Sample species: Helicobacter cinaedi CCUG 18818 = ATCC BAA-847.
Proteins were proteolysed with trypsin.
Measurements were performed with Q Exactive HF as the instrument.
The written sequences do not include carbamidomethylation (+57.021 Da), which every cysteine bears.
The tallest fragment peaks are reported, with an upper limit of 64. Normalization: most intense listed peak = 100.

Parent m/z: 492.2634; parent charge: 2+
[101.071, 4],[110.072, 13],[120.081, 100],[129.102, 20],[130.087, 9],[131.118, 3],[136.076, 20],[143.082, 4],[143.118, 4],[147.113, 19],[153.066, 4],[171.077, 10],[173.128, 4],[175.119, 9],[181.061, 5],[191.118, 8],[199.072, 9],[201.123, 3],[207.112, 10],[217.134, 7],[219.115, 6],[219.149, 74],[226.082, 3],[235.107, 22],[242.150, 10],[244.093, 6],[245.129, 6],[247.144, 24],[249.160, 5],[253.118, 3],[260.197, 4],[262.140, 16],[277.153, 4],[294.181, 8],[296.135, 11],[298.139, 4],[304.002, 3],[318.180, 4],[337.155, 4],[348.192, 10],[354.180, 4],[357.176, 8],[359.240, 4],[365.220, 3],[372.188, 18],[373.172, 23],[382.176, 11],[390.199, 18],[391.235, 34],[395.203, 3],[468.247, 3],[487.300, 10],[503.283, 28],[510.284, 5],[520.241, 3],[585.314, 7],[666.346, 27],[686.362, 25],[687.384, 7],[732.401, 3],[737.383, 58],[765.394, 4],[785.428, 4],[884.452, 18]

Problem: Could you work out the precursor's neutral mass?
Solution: The m/z less the proton mass (1.00728), all multiplied by 2, is 982.512 Da.

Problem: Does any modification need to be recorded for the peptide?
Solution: No, none.

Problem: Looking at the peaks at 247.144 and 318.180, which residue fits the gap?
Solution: Observed difference: 71.036. Matching residue: alanine (A). Residue mass: 71.037.

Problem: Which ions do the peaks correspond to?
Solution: 147.113 y1+ +K; 262.140 y2+ +D; 390.199 y3+ +Q; 503.283 y4+ +L; 666.346 y5+ +Y; 737.383 y6+ +A; 884.452 y7+ +F; 247.144 b2+ +VF; 318.180 b3+ +A; 129.102 y1-H2O+; 130.087 y1-NH3+; 372.188 y3-H2O+; 373.172 y3-NH3+; 219.149 a2+; 191.118 FA-CO internal; 207.112 AY-CO internal; 219.115 FA internal; 235.107 AY internal; 242.150 LQ internal; 244.093 QD internal; 249.160 YL-CO internal; 277.153 YL internal; 348.192 AYL internal; 357.176 LQD internal; 382.176 FAY internal; 520.241 YLQD internal; 101.071 immonium Q; 120.081 immonium F; 136.076 immonium Y

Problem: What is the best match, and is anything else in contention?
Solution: VFAYLQDK [99%]

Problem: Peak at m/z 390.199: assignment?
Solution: Identity of m/z 390.199: y3+ - the last 3 residues (QDK), charge 1+.

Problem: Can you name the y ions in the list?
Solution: y1, y2, y3, y4, y5, y6 and y7.

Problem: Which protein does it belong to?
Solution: Large ribosomal subunit protein bL17 (rplQ, A0AAI8QGL2), residues 66 to 73.